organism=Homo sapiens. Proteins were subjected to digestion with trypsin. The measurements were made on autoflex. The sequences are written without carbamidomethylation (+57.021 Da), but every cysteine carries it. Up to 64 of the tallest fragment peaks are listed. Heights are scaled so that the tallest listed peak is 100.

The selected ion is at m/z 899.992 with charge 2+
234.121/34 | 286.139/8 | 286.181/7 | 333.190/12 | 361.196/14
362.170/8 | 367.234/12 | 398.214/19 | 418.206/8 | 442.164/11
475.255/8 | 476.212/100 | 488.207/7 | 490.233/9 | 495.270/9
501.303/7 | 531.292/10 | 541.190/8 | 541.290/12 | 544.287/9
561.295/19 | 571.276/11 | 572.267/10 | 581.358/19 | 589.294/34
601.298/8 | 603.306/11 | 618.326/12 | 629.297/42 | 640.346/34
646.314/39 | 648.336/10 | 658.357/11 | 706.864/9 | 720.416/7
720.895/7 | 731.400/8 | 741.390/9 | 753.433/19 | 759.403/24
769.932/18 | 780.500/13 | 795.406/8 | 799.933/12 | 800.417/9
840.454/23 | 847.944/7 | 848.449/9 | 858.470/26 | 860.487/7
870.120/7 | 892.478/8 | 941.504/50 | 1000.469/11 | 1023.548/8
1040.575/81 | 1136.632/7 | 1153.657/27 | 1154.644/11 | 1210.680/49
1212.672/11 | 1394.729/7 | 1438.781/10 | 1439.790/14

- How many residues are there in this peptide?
  16 residues in total.

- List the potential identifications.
  NFVDIGIVTSIEINHK (99%)

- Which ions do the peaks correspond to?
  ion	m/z
a2	234.12
internal-DIG	286.14
a3	333.19
internal-FVD	362.17
y3	398.21
internal-FVDI	475.26
b4	476.21
b5-NH3	572.27
b5	589.29
a6	618.33
b6-NH3	629.30
y5	640.35
b6	646.31
b7-H2O	741.39
y6	753.43
b7	759.40
y7	840.45
b8	858.47
y8	941.50
y9-NH3	1023.55
y9	1040.58
y10-NH3	1136.63
y10	1153.66
y11	1210.68
y13	1438.78
y13 13C	1439.79

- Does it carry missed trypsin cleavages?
  Count: 0.

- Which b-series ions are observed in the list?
  b4, b5, b6, b7 and b8.

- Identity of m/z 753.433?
  Identity of m/z 753.433: y6 - the last 6 residues (IEINHK), charge 1+.

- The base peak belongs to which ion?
  m/z 476.212 is assigned as b4, that is, the first 4 residues (NFVD), charge 1+.